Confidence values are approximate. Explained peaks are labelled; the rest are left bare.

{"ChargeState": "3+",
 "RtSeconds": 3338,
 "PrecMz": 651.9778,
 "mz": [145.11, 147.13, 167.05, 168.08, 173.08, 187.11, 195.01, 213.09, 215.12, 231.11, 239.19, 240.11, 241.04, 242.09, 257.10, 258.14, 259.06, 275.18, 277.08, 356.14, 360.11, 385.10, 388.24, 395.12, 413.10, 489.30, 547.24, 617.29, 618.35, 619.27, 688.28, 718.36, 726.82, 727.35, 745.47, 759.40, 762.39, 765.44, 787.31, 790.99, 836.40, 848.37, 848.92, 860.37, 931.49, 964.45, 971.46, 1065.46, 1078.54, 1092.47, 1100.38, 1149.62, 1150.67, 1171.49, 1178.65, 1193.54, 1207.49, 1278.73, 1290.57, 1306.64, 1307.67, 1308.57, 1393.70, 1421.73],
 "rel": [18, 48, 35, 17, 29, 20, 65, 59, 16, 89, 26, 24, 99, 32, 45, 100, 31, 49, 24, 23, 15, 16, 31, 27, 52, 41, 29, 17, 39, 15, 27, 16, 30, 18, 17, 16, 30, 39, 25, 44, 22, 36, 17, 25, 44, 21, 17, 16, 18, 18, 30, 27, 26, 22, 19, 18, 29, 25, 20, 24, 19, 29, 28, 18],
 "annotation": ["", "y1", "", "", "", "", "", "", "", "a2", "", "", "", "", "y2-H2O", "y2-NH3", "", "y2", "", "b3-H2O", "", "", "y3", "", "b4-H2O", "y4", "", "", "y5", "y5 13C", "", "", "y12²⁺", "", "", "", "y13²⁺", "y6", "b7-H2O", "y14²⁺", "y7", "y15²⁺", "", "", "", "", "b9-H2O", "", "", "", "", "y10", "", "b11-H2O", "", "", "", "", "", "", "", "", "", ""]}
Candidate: EEDGAFRPSEAFETLQK [99%]
Monoisotopic mass: 1952.9116 Da
Mass error: -0.0 ppm
Bonds covered: 12 of 16
Measured neutral mass: 1952.912 Da
Specificity: one end was not made by the enzyme
Residues whose order the peaks leave open: F6-R7, P8-E10

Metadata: The digestion used trypsin. Fragmentation was done with HCD. Expect fragment mass errors of up to 0.5 m/z.